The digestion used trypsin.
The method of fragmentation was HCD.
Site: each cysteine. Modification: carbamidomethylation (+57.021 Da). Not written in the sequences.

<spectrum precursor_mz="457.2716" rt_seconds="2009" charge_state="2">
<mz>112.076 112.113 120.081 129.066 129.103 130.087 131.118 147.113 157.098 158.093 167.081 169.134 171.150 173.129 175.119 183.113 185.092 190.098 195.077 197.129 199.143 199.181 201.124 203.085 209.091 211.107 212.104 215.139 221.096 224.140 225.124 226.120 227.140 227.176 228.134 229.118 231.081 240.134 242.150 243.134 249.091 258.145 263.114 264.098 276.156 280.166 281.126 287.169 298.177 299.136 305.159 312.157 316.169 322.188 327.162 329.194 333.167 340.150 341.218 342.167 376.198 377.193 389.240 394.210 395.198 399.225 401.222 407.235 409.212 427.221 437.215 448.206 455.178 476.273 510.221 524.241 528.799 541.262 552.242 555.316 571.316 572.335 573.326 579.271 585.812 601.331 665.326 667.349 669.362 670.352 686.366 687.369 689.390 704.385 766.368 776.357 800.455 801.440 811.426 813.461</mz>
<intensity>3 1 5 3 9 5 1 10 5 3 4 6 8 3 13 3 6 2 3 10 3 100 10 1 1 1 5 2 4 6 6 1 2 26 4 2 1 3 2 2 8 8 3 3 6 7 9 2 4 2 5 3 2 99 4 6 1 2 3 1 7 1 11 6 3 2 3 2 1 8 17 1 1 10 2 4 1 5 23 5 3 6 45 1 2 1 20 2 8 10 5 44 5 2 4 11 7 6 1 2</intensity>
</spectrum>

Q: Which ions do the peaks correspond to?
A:
147.11 y1+ +K
276.16 y2+ +Q(+0.98)
389.24 y3+ +L
476.27 y4+ +S
573.33 y5+ +P
287.17 y5++
687.37 y6+ +N
800.46 y7+ +L
227.18 b2+ +LL
341.22 b3+ +N
129.10 y1-H2O+
130.09 y1-NH3+
258.15 y2-H2O+
555.32 y5-H2O+
669.36 y6-H2O+
199.18 a2+
280.17 int(PSL-H2O)
281.13 int(NPS-H2O)
298.18 int(PSL)
299.14 int(NPS)
427.22 int(PSLQ(+0.98))

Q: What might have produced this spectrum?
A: LLNPSLQ(+0.98)K
Assignment confidence: very high

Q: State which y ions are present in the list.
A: y1, y2, y3, y4, y5, y6 and y7.

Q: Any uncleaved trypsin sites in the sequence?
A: There are none.

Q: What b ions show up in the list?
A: b2 and b3.

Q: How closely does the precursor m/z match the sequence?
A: Theoretical m/z 457.2713; mass error +0.7 ppm.